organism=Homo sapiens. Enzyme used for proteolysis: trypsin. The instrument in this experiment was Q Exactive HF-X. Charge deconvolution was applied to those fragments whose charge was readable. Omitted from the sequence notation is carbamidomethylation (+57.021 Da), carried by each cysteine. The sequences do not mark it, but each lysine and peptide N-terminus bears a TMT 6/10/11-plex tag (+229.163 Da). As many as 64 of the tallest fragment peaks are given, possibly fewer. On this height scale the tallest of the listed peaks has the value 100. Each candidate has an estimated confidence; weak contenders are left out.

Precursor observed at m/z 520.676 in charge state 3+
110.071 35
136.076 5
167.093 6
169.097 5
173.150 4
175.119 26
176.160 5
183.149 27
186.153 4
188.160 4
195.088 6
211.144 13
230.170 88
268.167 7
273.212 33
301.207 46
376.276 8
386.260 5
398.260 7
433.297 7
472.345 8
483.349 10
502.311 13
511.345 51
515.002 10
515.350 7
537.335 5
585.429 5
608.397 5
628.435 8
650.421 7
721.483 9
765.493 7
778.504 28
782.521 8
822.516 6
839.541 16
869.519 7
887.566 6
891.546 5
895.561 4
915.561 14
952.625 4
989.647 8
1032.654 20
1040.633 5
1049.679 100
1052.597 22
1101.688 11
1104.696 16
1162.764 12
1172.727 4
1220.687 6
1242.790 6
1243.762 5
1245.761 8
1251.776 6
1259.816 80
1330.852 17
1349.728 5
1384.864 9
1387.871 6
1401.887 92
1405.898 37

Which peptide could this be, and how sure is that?
APLPLGHIKR
Confidence: very strong

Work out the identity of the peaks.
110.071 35 H immonium
136.076 5 ?
167.093 6 int(GH-CO)
169.097 5 ?
173.150 4 ?
175.119 26 y1+
176.160 5 ?
183.149 27 int(PL-CO)
186.153 4 ?
188.160 4 ?
195.088 6 int(GH)
211.144 13 int(PL)
230.170 88 tag ion
268.167 7 int(PLG)
273.212 33 a1+
301.207 46 b1+
376.276 8 ?
386.260 5 ?
398.260 7 b2+
433.297 7 ?
472.345 8 ?
483.349 10 a3+
502.311 13 ?
511.345 51 b3+
515.002 10 prec-NH3+++
515.350 7 y2-NH3+
537.335 5 ?
585.429 5 ?
608.397 5 b4+
628.435 8 y3-NH3+
650.421 7 ?
721.483 9 b5+
765.493 7 y4-NH3+
778.504 28 b6+
782.521 8 y4+
822.516 6 y5-NH3+
839.541 16 y5+
869.519 7 ?
887.566 6 a7+
891.546 5 ?
895.561 4 ?
915.561 14 b7+
952.625 4 y6+
989.647 8 ?
1032.654 20 y7-NH3+
1040.633 5 ?
1049.679 100 y7+
1052.597 22 ?
1101.688 11 ?
1104.696 16 ?
1162.764 12 y8+
1172.727 4 ?
1220.687 6 ?
1242.790 6 y9-NH3+
1243.762 5 ?
1245.761 8 ?
1251.776 6 ?
1259.816 80 y9+
1330.852 17 ?
1349.728 5 ?
1384.864 9 ?
1387.871 6 ?
1401.887 92 ?
1405.898 37 ?

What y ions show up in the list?
y1, y4, y5, y6, y7, y8 and y9.